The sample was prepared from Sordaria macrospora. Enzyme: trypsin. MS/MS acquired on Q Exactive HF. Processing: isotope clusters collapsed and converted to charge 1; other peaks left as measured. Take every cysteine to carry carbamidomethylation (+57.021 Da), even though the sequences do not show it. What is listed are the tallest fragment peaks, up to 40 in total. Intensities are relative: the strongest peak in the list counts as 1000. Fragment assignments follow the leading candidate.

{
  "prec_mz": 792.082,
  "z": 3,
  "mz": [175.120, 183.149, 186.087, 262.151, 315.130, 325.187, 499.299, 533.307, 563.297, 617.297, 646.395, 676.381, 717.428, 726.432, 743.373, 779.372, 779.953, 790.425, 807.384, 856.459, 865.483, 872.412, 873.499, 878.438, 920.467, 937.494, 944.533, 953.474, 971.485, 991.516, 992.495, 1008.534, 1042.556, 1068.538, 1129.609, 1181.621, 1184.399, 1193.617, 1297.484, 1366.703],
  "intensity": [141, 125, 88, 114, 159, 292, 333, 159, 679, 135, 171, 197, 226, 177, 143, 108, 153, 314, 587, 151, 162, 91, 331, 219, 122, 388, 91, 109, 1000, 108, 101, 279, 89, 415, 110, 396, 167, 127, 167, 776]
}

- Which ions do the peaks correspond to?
  175.12 y1, 186.09 int. NA, 325.19 int. PIN, 499.30 y5-CH4SO, 563.30 y5, 617.30 int. PYQLD, 676.38 y6, 726.43 y7-CH4SO, 743.37 b7, 790.43 y7, 856.46 b8, 873.50 y8-CH4SO, 920.47 y8-NH3, 937.49 y8, 944.53 y9-CH4SO, 953.47 b9-H2O, 971.49 b9, 1008.53 y9, 1068.54 b10, 1129.61 y11-CH4SO, 1181.62 b11, 1193.62 y11, 1366.70 b13

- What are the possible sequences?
  VPGTPYQLDPINAAFNIGAM[Oxidation]IR
Est. probability: 0.99

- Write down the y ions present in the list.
  y1, y5, y6, y7, y8, y9 and y11.